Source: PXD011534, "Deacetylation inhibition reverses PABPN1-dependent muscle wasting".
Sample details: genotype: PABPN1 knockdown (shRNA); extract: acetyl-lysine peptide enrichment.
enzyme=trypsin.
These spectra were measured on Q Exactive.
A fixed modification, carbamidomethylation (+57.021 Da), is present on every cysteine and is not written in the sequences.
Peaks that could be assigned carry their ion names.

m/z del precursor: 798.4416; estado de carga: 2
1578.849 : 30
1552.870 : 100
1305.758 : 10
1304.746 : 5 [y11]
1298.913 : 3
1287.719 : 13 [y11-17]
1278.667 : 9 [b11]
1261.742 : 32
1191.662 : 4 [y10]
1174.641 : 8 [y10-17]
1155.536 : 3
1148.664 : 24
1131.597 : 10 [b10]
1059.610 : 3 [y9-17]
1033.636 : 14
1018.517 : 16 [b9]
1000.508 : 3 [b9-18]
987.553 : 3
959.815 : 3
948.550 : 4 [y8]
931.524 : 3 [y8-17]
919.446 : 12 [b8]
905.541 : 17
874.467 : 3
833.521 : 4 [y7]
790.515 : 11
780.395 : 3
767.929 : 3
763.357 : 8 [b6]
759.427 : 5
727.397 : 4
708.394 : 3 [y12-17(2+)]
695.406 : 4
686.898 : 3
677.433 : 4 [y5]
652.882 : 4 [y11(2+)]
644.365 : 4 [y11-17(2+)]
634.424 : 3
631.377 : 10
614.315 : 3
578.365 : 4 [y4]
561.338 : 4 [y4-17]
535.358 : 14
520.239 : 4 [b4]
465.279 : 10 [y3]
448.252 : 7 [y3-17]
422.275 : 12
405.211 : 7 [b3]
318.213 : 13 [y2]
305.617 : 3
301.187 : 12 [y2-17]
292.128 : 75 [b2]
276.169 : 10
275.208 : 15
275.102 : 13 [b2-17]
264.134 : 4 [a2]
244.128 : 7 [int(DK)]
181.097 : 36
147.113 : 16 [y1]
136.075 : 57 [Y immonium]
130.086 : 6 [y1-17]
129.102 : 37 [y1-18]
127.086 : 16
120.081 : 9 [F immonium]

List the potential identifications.
1. YQLDKDGVVLFK[Carbamyl]K	90%

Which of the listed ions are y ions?
y1, y2, y3, y4, y5, y7, y8, y10 and y11.

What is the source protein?
Protein disulfide-isomerase (P4hb, P09103), residues 198 to 210.

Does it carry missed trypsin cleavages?
1: after K5.

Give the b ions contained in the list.
b2, b3, b4, b6, b8, b9, b10 and b11.